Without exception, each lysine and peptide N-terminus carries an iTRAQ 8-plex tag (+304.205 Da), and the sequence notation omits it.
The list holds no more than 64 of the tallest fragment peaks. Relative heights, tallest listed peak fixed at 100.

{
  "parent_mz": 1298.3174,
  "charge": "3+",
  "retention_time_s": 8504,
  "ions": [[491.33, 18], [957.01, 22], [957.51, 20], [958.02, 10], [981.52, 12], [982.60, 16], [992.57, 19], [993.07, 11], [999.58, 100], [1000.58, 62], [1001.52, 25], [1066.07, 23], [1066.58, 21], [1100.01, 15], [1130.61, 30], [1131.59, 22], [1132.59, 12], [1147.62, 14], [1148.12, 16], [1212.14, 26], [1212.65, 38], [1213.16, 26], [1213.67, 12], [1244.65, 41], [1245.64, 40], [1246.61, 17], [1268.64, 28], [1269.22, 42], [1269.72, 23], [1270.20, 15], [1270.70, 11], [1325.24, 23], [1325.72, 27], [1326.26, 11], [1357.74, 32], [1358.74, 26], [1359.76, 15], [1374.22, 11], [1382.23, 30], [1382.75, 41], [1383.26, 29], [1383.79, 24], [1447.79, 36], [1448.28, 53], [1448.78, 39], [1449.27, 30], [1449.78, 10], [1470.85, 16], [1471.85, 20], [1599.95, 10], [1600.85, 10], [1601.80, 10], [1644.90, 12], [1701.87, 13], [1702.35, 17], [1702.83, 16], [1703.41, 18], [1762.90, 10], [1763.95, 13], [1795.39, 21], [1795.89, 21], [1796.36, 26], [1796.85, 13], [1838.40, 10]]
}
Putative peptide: ADNNFN(deam)KEQQNAFYEILNMPNLNEEQR
Confidence: less likely, 35%
Also possible: ADNN(deam)FNKEQQNAFYEILNMPNLNEEQR, less likely, 20%; ADNNFNKEQQN(deam)AFYEILNMPNLNEEQR, less likely, 15%; ADNNFNKEQ(deam)QNAFYEILNMPNLNEEQR, less likely, 10%
Neutral mass: 3891.930 Da
Identified fragments, taking the likeliest candidate:
491.33  b2
957.01  b11++
981.52  b6
992.57  b12++
999.58  y8
1000.58  y8 13C
1066.07  b13++
1130.61  y9
1131.59  y9 13C
1147.62  b14++
1212.14  b15++
1244.65  y10
1245.64  y10 13C
1268.64  b16++
1325.24  b17++
1357.74  y11
1358.74  y11 13C
1382.23  b18++
1447.79  b19++
1470.85  y12
1599.95  y13
1600.85  y13 13C
1644.90  y24++
1701.87  y25++
1762.90  y14
1763.95  y14 13C
1796.36  b25++

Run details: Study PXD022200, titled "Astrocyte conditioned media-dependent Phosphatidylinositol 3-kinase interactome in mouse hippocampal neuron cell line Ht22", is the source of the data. Species sampled: Mus musculus. Experimental condition: strain: Ht22; material: cells; extract: PI3K p85 immunoprecipitate; mixed channels: astrocyte conditioned media x3, cell-free media x3, blocking-peptide negative control. For digestion, trypsin was used. The fragmentation method was CID, and the measurements were made on Orbitrap Fusion. Fragment tolerance: 0.5 m/z.